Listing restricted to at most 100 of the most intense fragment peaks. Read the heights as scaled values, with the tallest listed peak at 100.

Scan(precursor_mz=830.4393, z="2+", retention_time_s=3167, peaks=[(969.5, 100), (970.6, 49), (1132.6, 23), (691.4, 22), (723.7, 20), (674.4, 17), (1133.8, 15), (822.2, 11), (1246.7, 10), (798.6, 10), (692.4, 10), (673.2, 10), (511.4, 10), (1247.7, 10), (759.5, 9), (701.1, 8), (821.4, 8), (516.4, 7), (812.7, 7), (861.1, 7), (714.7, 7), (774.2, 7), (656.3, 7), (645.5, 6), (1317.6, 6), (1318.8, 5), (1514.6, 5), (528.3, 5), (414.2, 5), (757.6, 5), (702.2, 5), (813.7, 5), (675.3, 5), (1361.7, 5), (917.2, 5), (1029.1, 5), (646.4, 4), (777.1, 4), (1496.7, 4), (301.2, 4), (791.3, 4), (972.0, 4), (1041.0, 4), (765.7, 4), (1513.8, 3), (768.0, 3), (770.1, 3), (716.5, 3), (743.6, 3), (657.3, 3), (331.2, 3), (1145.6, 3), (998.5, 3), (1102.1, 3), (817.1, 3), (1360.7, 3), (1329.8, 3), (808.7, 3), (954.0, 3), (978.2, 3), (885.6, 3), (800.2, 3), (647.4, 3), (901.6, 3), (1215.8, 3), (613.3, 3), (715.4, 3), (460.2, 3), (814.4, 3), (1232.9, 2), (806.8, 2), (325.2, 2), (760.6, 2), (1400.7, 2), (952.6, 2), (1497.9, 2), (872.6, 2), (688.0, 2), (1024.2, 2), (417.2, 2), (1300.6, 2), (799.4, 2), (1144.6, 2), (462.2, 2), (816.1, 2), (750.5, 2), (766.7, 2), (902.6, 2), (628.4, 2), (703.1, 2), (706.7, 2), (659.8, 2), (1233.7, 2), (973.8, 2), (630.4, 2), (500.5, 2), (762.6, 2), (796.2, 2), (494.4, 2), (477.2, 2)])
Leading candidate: ITQANYPLNEGQAIK (very strong)
Modifications: none
Chemical formula: C73H118N20O24
Precursor mass error: +0.8 ppm
Matched intensity: 61%
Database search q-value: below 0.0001
Observed mass: 1658.864 Da
Stretches of unproven order: I1-T2, G11-Q12
Fragment ions: b3-H2O = 325.2 | y3 = 331.2 | b4 = 414.2 | b5-NH3 = 511.4 | y5 = 516.4 | b5 = 528.3 | y6 = 645.5 | b6-H2O = 673.2 | b6-NH3 = 674.4 | b6-NH3 13C = 675.3 | b6 = 691.4 | b6 13C = 692.4 | y13²⁺ = 723.7 | y7 = 759.5 | y7 13C = 760.6 | y8 = 872.6 | b8 = 901.6 | y9-NH3 = 952.6 | y9 = 969.5 | y9 13C = 970.6 | b9-NH3 = 998.5 | y10 = 1132.6 | y10 13C = 1133.8 | b10 = 1144.6 | y11 = 1246.7 | y11 13C = 1247.7 | y12 = 1317.6 | y12 13C = 1318.8 | b12 = 1329.8 | b13 = 1400.7 | b14-NH3 = 1496.7 | b14-NH3 13C = 1497.9 | b14 = 1513.8

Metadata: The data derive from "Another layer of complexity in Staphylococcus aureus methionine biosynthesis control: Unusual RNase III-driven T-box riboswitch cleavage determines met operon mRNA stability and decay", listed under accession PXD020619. This sample is of Staphylococcus aureus subsp. aureus str. Newman origin. Sample conditions: strain: Newman; material: cells; medium: chemically defined medium without methionine; treatment: methionine addition after methionine deprivation; dose: 10 mM methionine; time: 60 min after methionine addition; method: Orbitrap Elite, label-free. Proteins were digested with trypsin. Fragmentation mode: CID. Low-resolution MS/MS; allow 0.5 m/z on fragment masses.